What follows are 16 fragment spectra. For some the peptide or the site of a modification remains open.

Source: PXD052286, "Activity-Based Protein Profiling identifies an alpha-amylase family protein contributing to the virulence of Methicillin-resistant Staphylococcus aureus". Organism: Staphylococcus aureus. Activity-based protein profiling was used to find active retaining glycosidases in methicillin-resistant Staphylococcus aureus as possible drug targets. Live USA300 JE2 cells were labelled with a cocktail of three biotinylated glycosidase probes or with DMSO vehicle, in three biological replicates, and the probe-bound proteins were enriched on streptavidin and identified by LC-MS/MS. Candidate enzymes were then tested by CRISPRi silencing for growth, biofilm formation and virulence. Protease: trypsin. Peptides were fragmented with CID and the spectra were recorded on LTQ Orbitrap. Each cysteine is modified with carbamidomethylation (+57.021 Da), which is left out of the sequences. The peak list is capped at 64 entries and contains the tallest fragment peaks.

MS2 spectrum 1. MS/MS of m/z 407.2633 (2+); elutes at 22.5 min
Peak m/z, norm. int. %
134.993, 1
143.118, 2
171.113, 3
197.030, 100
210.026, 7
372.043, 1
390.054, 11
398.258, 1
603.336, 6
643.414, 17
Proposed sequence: AVGAALALK (prob. 15%); or AVGAALAIK (prob. 15%)
These differ only by I and L, which have the same mass.
Peaks accounted for for the first candidate: 143.12 is a2, 171.11 is b2, 398.26 is p-H2O^2+, 643.41 is y7

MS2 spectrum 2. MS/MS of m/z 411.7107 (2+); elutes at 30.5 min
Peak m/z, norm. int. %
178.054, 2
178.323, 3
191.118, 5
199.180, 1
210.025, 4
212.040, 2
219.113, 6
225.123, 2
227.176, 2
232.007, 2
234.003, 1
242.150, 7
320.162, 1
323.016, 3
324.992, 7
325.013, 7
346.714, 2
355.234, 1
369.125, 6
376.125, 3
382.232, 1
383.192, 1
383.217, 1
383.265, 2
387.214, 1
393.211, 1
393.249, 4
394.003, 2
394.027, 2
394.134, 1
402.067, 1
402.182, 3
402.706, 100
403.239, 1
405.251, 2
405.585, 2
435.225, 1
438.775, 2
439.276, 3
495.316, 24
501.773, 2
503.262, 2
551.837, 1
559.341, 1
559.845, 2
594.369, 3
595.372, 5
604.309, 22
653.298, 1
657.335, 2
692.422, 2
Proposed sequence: AFTSHLF (prob. 70%)
Peaks accounted for: 191.12 is a2, 219.11 is b2, 320.16 is b3, 402.71 is p-H2O^2+, 503.26 is y4, 604.31 is y5, 657.34 is b6

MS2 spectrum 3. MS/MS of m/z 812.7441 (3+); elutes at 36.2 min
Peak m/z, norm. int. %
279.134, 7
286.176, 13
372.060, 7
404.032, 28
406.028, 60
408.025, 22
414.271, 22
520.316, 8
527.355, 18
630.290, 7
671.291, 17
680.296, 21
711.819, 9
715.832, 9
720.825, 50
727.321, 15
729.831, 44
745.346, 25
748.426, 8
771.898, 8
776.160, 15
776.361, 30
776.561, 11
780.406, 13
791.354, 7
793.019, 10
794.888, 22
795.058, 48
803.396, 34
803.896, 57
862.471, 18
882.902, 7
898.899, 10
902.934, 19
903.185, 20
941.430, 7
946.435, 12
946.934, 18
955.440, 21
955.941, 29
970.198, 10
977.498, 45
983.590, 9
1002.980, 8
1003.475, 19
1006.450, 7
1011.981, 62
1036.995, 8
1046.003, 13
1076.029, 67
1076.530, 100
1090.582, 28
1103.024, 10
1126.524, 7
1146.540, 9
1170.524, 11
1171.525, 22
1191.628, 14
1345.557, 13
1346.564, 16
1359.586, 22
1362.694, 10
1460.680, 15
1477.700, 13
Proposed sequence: HYLYDQYDQQVGANTIIKPGL (prob. 50%)
Peaks accounted for: 286.18 is y3, 414.27 is y4, 527.36 is y5, 727.32 is b11^2+, 791.35 is b13^2+, 898.90 is b15^2+, 946.44 is b16-H2O^2+, 946.93 is b16-NH3^2+, 955.44 is b16^2+, 955.94 is b16^2+ isotope, 983.59 is y10, 1002.98 is b17-H2O^2+, 1003.48 is b17-NH3^2+, 1011.98 is b17^2+, 1076.03 is b18^2+, 1076.53 is b18^2+ isotope

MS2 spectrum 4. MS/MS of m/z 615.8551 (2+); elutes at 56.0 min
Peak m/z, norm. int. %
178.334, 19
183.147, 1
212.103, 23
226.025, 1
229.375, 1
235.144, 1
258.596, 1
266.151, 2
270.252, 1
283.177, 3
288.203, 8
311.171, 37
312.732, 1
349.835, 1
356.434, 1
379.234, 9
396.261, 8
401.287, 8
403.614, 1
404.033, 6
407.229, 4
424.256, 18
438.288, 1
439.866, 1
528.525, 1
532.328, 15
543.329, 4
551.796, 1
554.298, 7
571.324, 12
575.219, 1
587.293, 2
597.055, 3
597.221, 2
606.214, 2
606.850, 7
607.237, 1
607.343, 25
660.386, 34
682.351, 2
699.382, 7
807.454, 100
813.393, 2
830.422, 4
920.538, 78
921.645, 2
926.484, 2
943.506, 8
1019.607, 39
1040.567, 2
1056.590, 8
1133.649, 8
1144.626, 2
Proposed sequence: PNVLFQMLLR (prob. 99%)
Formula: C57H95N15O13S | Matched intensity: 87% | Peptide ends: one end was not made by the enzyme | Residues whose order the peaks leave open: none
Peaks accounted for: 212.10 is b2, 283.18 is a3, 288.20 is y2, 311.17 is b3, 396.26 is a4, 401.29 is y3, 407.23 is b4-NH3, 424.26 is b4, 532.33 is y4, 543.33 is a5, 554.30 is b5-NH3, 571.32 is b5, 606.85 is p-H2O^2+, 607.34 is p-NH3^2+, 660.39 is y5, 682.35 is b6-NH3, 699.38 is b6, 807.45 is y6, 813.39 is b7-NH3, 830.42 is b7, 920.54 is y7, 926.48 is b8-NH3, 943.51 is b8, 1019.61 is y8, 1056.59 is b9, 1133.65 is y9

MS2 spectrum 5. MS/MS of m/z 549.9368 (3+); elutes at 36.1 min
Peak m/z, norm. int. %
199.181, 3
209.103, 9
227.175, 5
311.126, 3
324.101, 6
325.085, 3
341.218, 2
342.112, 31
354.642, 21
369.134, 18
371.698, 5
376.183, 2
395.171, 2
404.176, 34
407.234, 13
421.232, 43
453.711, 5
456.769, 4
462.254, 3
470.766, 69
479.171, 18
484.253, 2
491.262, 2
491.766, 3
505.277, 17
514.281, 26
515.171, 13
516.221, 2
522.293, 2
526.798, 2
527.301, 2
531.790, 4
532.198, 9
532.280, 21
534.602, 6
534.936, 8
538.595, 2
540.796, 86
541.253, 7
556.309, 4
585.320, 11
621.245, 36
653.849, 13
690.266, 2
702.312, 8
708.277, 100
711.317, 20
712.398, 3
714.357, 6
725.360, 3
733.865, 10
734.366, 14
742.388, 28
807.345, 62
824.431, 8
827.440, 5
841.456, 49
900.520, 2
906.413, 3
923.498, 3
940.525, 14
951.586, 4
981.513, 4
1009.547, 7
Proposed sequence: no confident match

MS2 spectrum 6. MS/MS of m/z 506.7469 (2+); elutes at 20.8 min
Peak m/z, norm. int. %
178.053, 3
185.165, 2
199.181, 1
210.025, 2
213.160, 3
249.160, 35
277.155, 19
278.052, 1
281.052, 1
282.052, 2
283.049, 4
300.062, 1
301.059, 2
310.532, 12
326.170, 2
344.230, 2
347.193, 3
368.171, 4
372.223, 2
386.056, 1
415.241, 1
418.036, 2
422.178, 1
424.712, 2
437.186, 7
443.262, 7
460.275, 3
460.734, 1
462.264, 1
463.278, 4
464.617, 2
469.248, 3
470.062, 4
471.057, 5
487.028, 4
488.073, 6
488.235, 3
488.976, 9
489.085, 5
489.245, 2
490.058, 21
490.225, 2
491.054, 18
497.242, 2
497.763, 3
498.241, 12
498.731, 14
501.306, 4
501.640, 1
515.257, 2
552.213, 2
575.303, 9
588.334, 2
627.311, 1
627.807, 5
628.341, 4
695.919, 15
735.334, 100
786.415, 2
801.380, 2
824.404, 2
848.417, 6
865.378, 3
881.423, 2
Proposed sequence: YLCDIAEK picked at isotope +1 (prob. 99%)
Formula: C44H70N10O15S | Matched intensity: 48% | Residues whose order the peaks leave open: A6-E7
Peaks accounted for: 249.16 is a2, 277.16 is b2, 347.19 is y3, 368.17 is y6^2+, 424.71 is y7^2+, 437.19 is b3, 460.28 is y4, 497.24 is p-H2O^2+, 552.21 is b4, 575.30 is y5, 735.33 is y6, 848.42 is y7, 865.38 is b7

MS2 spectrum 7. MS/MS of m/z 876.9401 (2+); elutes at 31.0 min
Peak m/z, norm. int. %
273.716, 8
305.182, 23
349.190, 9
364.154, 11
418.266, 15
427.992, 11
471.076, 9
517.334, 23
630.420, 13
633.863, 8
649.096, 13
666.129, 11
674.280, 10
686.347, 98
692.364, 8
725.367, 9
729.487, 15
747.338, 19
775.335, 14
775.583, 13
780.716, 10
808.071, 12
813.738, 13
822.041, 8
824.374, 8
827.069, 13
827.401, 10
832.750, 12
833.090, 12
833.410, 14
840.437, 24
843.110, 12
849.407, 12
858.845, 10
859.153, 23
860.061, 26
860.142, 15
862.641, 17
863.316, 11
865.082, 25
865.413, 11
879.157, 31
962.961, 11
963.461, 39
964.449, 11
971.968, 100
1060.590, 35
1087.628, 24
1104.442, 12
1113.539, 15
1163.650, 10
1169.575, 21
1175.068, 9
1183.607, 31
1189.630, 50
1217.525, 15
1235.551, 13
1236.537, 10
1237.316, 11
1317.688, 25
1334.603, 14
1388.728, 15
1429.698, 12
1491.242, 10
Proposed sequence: EYAAQEDSEVIVISAK picked at isotope +1 (prob. 99%)
Formula: C76H122N18O29 | Matched intensity: 34% | Residues whose order the peaks leave open: E1-A3, D7-E9, S14-K16
Peaks accounted for: 305.18 is y3, 364.15 is b3, 418.27 is y4, 517.33 is y5, 630.42 is y6, 674.28 is b6-H2O, 686.35 is y13-NH3^2+, 729.49 is y7, 1060.59 is y10, 1104.44 is b10-H2O, 1189.63 is y11, 1217.53 is b11-H2O, 1235.55 is b11, 1317.69 is y12, 1334.60 is b12, 1388.73 is y13, 1429.70 is b13-H2O

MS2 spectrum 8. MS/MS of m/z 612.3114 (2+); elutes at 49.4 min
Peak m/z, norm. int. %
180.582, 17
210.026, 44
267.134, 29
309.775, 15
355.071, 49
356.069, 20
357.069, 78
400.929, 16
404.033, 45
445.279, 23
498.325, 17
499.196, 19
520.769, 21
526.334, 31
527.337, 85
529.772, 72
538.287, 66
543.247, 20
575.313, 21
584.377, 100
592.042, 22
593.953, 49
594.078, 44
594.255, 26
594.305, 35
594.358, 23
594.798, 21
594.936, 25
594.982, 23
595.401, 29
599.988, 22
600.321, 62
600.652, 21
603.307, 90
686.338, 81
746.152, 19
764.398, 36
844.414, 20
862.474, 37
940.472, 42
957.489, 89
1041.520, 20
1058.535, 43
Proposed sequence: EIESNLSALTF (prob. 70%)
Peaks accounted for: 267.13 is y2, 538.29 is y5, 603.31 is p-H2O^2+, 686.34 is b6, 957.49 is b9, 1058.54 is b10

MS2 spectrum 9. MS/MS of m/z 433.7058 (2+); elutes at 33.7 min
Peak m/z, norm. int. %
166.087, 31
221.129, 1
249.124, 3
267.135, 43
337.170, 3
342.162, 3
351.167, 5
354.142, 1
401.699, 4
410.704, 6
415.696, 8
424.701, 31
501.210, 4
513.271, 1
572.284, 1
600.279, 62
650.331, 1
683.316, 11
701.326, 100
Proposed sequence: DTHFVTF (prob. 98%)
Formula: C41H55N9O12 | Matched intensity: 93% | Peptide ends: one end was not made by the enzyme | Residues whose order the peaks leave open: D1-T2
Peaks accounted for: 166.09 is y1, 249.12 is y2-H2O, 267.14 is y2, 342.16 is b6-H2O^2+, 351.17 is b6^2+, 354.14 is b3, 424.70 is p-H2O^2+, 501.21 is b4, 513.27 is y4, 572.28 is a5, 600.28 is b5, 650.33 is y5, 683.32 is b6-H2O, 701.33 is b6

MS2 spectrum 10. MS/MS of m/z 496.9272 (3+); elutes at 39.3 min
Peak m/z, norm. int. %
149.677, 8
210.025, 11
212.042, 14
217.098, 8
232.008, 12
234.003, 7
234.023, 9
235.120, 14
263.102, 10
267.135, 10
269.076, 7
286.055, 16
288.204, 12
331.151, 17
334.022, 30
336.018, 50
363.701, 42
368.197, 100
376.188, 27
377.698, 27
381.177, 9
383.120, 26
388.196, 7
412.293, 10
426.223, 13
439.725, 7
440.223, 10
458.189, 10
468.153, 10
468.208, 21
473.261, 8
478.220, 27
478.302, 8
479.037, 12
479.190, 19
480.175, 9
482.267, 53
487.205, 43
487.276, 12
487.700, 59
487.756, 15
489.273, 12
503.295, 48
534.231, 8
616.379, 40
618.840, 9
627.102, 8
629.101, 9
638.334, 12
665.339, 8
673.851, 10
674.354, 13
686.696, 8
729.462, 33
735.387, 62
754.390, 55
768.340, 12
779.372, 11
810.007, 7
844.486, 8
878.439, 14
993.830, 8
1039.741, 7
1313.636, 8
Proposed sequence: AALHFDVPCLFAK (prob. 60%)
Peaks accounted for: 368.20 is y6^2+, 377.70 is b7^2+, 426.22 is b8^2+, 478.30 is y4, 638.33 is y5, 665.34 is y11-NH3^2+, 673.85 is y11^2+, 674.35 is y11^2+ isotope, 735.39 is y6, 754.39 is b7

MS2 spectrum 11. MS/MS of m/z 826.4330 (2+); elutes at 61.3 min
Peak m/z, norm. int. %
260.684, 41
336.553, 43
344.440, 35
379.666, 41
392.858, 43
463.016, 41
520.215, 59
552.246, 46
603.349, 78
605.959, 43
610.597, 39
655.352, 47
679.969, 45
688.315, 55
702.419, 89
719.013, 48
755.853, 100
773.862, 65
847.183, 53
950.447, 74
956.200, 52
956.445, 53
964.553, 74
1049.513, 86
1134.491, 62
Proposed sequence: VDSTEGVYVVPAFVGL (prob. 60%)
Peaks accounted for: 603.35 is y6, 688.32 is b7, 702.42 is y7, 950.45 is b9, 964.55 is y9, 1049.51 is b10

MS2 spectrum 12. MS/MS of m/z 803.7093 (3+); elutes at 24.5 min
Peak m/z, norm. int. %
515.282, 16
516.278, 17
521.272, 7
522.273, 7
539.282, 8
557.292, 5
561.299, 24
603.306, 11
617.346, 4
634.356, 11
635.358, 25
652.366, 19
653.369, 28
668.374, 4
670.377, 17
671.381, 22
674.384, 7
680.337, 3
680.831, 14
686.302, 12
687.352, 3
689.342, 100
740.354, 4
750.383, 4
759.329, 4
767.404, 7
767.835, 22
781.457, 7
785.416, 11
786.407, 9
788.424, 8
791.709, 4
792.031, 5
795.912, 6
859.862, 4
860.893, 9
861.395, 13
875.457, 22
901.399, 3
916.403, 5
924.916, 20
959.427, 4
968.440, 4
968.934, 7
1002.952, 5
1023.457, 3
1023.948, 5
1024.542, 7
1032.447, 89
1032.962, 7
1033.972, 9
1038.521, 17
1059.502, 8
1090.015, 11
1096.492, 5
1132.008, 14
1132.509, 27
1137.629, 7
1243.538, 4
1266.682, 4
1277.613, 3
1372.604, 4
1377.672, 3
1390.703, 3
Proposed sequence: TEIYQHEMPGGQYSNLSQQAK (prob. 99%)
Formula: C103H157N29O36S | Matched intensity: 57% | Peptide ends: one end was not made by the enzyme | Residues whose order the peaks leave open: T1-E2, I3-E7, P9-G11
Peaks accounted for: 561.30 is y5, 674.38 is y6, 680.34 is y13-H2O^2+, 680.83 is y13-NH3^2+, 686.30 is b12^2+, 689.34 is y13^2+, 759.33 is b13-NH3^2+, 767.84 is b13^2+, 788.42 is y7, 859.86 is b15-NH3^2+, 875.46 is y8, 901.40 is b7, 916.40 is b16-NH3^2+, 924.92 is b16^2+, 959.43 is b17-H2O^2+, 968.44 is b17^2+, 968.93 is b17^2+ isotope, 1023.46 is b18-H2O^2+, 1023.95 is b18-NH3^2+, 1032.45 is b8, 1038.52 is y9, 1090.02 is y19^2+, 1096.49 is b19^2+, 1132.01 is b20^2+, 1132.51 is b20^2+ isotope, 1243.54 is b11, 1377.67 is y13

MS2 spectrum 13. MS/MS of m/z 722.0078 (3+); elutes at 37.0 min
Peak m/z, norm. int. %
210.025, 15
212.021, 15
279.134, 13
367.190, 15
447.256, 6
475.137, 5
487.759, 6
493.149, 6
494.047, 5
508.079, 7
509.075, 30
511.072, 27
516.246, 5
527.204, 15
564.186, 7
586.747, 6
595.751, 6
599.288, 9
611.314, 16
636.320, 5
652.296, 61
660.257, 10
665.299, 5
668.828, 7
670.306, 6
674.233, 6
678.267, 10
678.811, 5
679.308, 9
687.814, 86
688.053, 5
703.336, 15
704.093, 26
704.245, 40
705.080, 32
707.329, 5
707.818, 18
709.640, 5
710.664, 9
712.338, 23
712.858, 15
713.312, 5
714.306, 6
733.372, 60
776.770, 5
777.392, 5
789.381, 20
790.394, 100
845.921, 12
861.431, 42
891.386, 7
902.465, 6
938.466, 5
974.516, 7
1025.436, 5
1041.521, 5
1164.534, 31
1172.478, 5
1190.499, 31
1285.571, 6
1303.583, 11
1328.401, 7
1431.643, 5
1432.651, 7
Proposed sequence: YTLYEGNDSFLAGPTEATSK (prob. 90%)
Formula: C96H142N22O35 | Matched intensity: 36% | Peptide ends: one end was not made by the enzyme | Residues whose order the peaks leave open: Y1-E5, G6-F10, T15-K20
Peaks accounted for: 367.19 is y7^2+, 487.76 is y10^2+, 636.32 is y6, 652.30 is b5-H2O, 670.31 is b5, 733.37 is y7, 790.39 is y8, 861.43 is y9, 974.52 is y10, 1190.50 is b10, 1285.57 is b11-H2O, 1303.58 is b11, 1431.64 is b13, 1432.65 is b13 isotope

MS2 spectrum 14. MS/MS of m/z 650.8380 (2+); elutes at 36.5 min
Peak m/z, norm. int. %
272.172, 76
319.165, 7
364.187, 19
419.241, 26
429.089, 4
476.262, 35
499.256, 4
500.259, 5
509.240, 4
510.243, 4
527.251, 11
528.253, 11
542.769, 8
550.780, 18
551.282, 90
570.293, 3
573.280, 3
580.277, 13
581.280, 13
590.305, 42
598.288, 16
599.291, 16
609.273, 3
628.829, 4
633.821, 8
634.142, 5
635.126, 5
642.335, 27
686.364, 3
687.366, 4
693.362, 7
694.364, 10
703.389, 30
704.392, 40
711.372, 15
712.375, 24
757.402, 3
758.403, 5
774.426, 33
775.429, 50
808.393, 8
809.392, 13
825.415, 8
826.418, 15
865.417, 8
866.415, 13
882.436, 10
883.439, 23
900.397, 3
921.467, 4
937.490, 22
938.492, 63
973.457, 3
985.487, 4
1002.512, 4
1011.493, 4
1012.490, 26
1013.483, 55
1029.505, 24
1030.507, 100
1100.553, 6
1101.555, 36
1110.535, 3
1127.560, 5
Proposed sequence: SLYYALNGFPR (prob. 99%)
Formula: C62H89N15O16 | Matched intensity: 39% | Peptide ends: one end was not made by the enzyme | Residues whose order the peaks leave open: S1-L2, P10-R11
Peaks accounted for: 272.17 is y2, 364.19 is b3, 419.24 is y3, 476.26 is y4, 499.26 is a4, 509.24 is b4-H2O, 527.25 is b4, 550.78 is y9^2+, 570.29 is a5, 573.28 is y5-NH3, 580.28 is b5-H2O, 590.31 is y5, 598.29 is b5, 686.36 is y6-NH3, 693.36 is b6-H2O, 703.39 is y6, 711.37 is b6, 757.40 is y7-NH3, 774.43 is y7, 808.39 is b7-NH3, 825.42 is b7, 865.42 is b8-NH3, 882.44 is b8, 937.49 is y8, 1011.49 is b9-H2O, 1029.51 is b9, 1100.55 is y9

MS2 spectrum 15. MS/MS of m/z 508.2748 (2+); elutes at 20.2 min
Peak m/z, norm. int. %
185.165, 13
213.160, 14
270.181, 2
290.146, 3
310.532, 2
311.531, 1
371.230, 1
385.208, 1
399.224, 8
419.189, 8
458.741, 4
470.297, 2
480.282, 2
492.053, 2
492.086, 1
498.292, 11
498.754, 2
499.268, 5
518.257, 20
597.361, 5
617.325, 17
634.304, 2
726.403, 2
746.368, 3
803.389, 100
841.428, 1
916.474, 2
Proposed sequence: VIGEVVEDR (prob. 99%)
Formula: C43H74N12O16 | Matched intensity: 96% | Peptide ends: one end was not made by the enzyme | Residues whose order the peaks leave open: none
Peaks accounted for: 185.17 is a2, 213.16 is b2, 270.18 is b3, 290.15 is y2, 371.23 is a4, 385.21 is internal GEVV, 399.22 is b4, 419.19 is y3, 458.74 is y8^2+, 470.30 is a5, 480.28 is b5-H2O, 498.29 is b5, 499.27 is p-H2O^2+, 518.26 is y4, 597.36 is b6, 617.33 is y5, 726.40 is b7, 746.37 is y6, 803.39 is y7, 841.43 is b8, 916.47 is y8

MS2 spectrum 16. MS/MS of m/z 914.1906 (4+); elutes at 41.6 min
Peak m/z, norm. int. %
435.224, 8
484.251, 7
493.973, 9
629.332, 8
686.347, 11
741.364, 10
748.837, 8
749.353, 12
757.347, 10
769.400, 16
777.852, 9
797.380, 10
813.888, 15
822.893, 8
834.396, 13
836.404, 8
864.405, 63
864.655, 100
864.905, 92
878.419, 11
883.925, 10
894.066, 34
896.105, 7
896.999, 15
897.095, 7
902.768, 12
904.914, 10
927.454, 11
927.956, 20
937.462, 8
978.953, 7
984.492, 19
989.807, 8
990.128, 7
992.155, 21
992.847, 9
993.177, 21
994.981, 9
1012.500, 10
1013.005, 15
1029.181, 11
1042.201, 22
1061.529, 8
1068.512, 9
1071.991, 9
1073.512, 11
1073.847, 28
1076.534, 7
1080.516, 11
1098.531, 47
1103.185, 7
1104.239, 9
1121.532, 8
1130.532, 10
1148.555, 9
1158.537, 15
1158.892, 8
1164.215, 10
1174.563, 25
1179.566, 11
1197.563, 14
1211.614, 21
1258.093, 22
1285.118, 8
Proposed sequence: no reliable match